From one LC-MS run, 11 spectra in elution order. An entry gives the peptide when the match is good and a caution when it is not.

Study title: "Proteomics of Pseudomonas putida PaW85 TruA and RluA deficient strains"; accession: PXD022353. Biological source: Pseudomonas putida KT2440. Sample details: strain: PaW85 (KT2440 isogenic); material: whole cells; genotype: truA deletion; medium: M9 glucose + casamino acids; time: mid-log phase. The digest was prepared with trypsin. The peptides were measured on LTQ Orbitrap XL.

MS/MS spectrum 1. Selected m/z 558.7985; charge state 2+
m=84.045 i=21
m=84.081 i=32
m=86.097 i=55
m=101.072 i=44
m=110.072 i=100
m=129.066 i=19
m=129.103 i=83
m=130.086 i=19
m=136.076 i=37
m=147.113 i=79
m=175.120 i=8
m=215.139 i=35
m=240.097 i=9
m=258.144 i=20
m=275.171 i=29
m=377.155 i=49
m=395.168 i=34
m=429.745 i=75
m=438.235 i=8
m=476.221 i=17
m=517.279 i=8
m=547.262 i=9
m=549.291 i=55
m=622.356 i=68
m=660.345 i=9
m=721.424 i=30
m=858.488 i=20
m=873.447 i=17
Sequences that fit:
- EQHVALYQK via the M+1 peak | very strong
PTMs: none
Elemental formula: C50H78N14O15
Cleavages seen: 6 of 8
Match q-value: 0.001
Fragment annotation: Imm-E-H2O 84.045; Imm-K-NH3 84.081; Imm-L/I 86.097; Imm-Q 101.072; Imm-H 110.072; y1-H2O 129.103; y1-NH3 130.086; Imm-Y 136.076; y1 147.113; b2-H2O 240.097; y2-NH3 258.144; y2 275.171; b3-H2O 377.155; b3 395.168; y7++ 429.745; y3 438.235; b4-H2O 476.221; b5-H2O 547.262; parent-H2O++ 549.291; y5 622.356; b6-H2O 660.345; y6 721.424; y7 858.488

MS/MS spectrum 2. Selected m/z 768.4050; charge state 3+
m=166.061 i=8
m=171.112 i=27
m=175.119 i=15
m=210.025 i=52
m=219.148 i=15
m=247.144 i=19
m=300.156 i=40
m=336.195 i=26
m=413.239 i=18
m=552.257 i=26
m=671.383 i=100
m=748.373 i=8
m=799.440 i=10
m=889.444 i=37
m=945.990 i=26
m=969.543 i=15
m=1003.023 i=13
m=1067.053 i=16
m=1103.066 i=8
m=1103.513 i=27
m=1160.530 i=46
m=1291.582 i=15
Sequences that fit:
- VAELIGEHLQEN[+0.9840]GLQPGDVKR | strong
PTMs: deamidation on N12
Elemental formula: C99H163N29O34
Cleavages seen: 8 of 20
Fragment annotation: b2 171.112; y1 175.119; b3 300.156; y6++ 336.195; b4 413.239; y6 671.383; y7 799.440; y16++ 889.444; y17++ 945.990; y9 969.543; y19++ 1067.053

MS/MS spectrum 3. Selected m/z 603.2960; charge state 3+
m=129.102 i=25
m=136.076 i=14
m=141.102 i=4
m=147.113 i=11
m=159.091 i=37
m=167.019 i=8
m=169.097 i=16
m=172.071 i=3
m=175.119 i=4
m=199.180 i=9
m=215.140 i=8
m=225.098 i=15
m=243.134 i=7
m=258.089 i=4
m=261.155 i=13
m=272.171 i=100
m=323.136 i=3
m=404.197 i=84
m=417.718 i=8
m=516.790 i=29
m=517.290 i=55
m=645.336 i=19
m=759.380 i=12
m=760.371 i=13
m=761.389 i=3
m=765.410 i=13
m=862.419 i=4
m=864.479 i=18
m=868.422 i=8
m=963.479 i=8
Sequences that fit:
- SHKQYAFWNGALPC[+57.0215]K via the M+1 peak | strong
PTMs: carbamidomethylation on C14
Elemental formula: C83H119N23O21S
Cleavages seen: 6 of 14
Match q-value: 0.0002
Fragment annotation: y1-H2O 129.102; Imm-Y 136.076; y1 147.113; Imm-W 159.091; NG internal 172.071; b2 225.098; PC[+57.0215] internal 258.089; y3 404.197; y6 645.336; y7 759.380; b7 862.419

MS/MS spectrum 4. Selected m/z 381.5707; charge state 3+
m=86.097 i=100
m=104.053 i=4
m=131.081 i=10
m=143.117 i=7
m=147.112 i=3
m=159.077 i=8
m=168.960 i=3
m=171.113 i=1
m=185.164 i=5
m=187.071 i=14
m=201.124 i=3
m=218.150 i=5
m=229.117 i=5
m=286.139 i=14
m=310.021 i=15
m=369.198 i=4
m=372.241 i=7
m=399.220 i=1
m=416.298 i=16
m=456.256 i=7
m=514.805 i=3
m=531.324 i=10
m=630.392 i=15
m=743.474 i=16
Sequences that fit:
- IERVLDRLK via the M+1 peak | moderate
- LERVLDRLK via the M+1 peak | very weak
Fragment annotation under the best match: Imm-L/I 86.097; y1 147.112; LD-CO internal 201.124; LD internal 229.117; y6++ 372.241; y3 416.298; y8++ 514.805; y4 531.324; y6 743.474

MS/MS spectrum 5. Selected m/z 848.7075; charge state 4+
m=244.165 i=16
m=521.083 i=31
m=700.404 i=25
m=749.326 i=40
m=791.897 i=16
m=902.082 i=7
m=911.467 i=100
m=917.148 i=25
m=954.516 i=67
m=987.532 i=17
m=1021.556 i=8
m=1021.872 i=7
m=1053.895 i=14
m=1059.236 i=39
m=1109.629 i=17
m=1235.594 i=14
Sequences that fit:
- TLNTVLQLESEVKIPAAPHLSC[+57.0215]VGDTKAELR via the M+2 peak | weak
Fragment annotation: y6-NH3 700.404; y14++ 791.897; y17++ 911.467; y26+++ 954.516; y27+++ 987.532; b19++ 1021.556; y29+++ 1059.236; y11 1235.594

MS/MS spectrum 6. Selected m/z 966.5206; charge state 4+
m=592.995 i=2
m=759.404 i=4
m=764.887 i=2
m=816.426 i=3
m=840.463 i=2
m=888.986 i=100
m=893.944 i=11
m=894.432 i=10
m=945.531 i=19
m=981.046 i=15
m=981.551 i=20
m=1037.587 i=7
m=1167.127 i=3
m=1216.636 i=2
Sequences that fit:
- TLDEAETIKNTQLAEELALPPVKIHC[+57.0215]SVLAEDAIK via the M+3 peak | weak
Fragment annotation: y16+++ 592.995; b14++ 764.887; y15++ 840.463; y16++ 888.986; b16++ 893.944; y9 945.531; y18++ 981.046; y18++ M+1 981.551; y19++ 1037.587

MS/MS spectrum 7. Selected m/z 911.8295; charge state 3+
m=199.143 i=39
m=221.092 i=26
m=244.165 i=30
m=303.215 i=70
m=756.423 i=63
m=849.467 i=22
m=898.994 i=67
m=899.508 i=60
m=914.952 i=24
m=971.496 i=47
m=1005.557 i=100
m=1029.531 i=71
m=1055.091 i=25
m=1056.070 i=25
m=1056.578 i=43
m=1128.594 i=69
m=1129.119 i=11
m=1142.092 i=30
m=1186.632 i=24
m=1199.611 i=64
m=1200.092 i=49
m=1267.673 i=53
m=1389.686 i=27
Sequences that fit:
- VVYDFVNVVNGEANLQQALIKDKR via the M+1 peak | strong
PTMs: none
Elemental formula: C122H198N34O37
Cleavages seen: 6 of 23
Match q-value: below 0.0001
Fragment annotation: b2 199.143; y2 303.215; y15++ 849.467; y16++ 898.994; y18++ 1005.557; y19++ 1055.091; y22++ 1267.673; b13-NH3 1389.686

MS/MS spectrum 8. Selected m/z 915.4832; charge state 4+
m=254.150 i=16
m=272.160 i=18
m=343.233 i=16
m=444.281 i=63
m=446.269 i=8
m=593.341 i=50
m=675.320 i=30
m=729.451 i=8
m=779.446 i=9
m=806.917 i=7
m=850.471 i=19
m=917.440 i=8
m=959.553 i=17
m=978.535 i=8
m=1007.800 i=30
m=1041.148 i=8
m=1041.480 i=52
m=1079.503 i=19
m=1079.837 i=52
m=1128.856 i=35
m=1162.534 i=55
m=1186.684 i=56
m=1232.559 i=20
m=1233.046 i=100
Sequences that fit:
- QRPWYGAAANAGQTVLTAPYQGAVGGLMVTIATPVK via the M+1 peak | very weak
- QRPWYGAAAN[+0.9840]AGQTVLTAPYQGAVGGLMVTIATPVK | very weak
Fragment annotation under the best match: y3 343.233; y4 444.281; y7 729.451; y9 959.553; y20-H2O++ 978.535; y12 1186.684

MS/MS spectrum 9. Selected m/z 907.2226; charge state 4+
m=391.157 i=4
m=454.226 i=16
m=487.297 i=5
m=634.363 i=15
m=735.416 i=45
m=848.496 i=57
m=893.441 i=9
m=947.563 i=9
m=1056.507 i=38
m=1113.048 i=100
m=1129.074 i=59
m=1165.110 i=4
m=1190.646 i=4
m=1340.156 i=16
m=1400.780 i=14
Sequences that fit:
- GLAEGNLEYKHRTEQDAQALPLNEVLTFLQAR via the M+1 peak | strong
PTMs: none
Elemental formula: C159H254N46O51
Cleavages seen: 8 of 31
Fragment annotation: PLNE internal 454.226; y4 487.297; y5 634.363; y6 735.416; y7 848.496; b24+++ 893.441; y8 947.563; b19++ 1056.507; b20++ 1113.048; y10 1190.646; y12 1400.780

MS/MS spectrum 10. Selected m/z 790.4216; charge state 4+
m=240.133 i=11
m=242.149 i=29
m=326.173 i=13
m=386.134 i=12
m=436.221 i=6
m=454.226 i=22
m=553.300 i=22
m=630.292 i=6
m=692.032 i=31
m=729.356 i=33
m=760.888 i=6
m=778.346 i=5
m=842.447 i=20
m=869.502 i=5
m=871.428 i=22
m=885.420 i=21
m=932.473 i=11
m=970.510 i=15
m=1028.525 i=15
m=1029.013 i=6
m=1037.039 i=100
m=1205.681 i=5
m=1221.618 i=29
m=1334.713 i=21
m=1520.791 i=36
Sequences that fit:
- LQPGTATMAVIPLDQVWIDANFKETQLR via the M+3 peak | strong
PTMs: none
Elemental formula: C142H227N37O42S
Cleavages seen: 7 of 27
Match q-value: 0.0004
Fragment annotation: b2 242.149; PLDQ internal 454.226; PLDQV internal 553.300; y12++ 760.888; b9 871.428; b10 970.510; y17-NH3++ 1028.525; y17++ 1037.039; y10 1221.618; y11 1334.713; y12 1520.791

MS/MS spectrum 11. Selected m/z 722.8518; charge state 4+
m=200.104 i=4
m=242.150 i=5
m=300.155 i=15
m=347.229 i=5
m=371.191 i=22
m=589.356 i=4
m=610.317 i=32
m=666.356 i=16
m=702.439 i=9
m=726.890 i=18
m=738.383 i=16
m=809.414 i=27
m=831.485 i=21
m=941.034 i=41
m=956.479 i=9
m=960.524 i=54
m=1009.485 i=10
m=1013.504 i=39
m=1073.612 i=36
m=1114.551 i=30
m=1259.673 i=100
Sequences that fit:
- QAIDSDNNQTGQMLAALTGFAQGTFASK via the M+3 peak | strong
PTMs: none
Elemental formula: C122H193N35O44S
Cleavages seen: 7 of 27
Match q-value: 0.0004
Fragment annotation: b2 200.104; AID internal 300.155; y6 610.317; y7 738.383; y8 809.414; y9 956.479; y10 1013.504; y11 1114.551